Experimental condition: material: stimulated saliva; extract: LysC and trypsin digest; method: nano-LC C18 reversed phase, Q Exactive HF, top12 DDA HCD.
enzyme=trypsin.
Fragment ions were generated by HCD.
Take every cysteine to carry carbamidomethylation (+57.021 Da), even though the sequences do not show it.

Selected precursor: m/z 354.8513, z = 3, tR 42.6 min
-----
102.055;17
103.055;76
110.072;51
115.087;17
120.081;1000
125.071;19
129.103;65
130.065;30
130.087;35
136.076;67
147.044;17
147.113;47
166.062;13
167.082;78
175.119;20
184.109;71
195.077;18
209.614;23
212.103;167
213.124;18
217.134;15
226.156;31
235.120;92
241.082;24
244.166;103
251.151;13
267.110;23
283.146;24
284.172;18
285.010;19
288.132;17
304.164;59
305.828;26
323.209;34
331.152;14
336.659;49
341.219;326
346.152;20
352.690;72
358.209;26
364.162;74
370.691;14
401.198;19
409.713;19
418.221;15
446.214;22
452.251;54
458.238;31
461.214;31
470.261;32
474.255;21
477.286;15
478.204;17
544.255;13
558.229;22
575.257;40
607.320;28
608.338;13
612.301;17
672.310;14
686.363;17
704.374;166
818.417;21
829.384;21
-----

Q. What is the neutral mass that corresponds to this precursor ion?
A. 1061.532 Da, found by subtracting 1.00728 from the m/z and multiplying the difference by 3.

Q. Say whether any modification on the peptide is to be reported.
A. Yes, modified as follows: deamidation on Q6.

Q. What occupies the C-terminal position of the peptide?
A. Lysine, K.

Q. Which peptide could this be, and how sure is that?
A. FPNPHQ[Deamidated]PPK
Assignment confidence: 99%

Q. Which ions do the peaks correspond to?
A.
120.081,Imm-F
341.219,y3
212.103,int. PN
704.374,y6
244.166,y2
235.120,int. PH
364.162,int. PHQ[Deamidated]
352.690,y6(2+)
184.109,int. PN-CO
129.103,y1-H2O
304.164,y5(2+)
452.251,y4-H2O
110.072,Imm-H
147.113,y1
575.257,int. PNPHQ[Deamidated]
130.087,y1-NH3
323.209,y3-H2O
470.261,y4
226.156,y2-H2O
458.238,y8(2+)
461.214,int. PHQ[Deamidated]P
607.320,y5
305.828,y8(3+)
267.110,int. HQ[Deamidated]
446.214,int. PNPH
818.417,y7
401.198,y7-NH3(2+)
409.713,y7(2+)
478.204,int. NPHQ[Deamidated]
217.134,a2
672.310,int. PNPHQ[Deamidated]P